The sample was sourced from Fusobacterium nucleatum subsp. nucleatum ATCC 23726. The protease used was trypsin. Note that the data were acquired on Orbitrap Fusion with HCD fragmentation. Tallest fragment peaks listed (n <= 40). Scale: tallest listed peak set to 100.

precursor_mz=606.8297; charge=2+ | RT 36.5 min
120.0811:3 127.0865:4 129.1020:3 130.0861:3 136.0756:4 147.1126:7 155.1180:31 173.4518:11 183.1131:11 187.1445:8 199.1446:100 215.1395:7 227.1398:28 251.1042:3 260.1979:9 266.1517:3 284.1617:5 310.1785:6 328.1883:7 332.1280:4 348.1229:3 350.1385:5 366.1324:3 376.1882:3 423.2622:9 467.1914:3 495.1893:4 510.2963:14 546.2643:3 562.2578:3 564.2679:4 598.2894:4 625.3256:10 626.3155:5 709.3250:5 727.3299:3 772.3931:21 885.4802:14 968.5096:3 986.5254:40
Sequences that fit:
1. (+26)-TVTLFDSYIK, probability 60%
Measured neutral mass: 1211.645 Da
Matched peaks: y1 (147.11), y2 (260.20), y3 (423.26), y4 (510.30), y5 (625.33), y6 (772.39), y7 (885.48), y8 (986.53), b2 (227.14), b3 (328.19), y1-H2O (129.10), y1-NH3 (130.09), y8-H2O (968.51), b3-H2O (310.18), a2 (199.14), internal TL-CO (187.14), internal TL (215.14), internal SY (251.10), internal FDS-H2O (332.13), internal DSY-H2O (348.12), internal FDS (350.14), internal DSY (366.13), internal LFD (376.19), Imm-F (120.08), Imm-Y (136.08)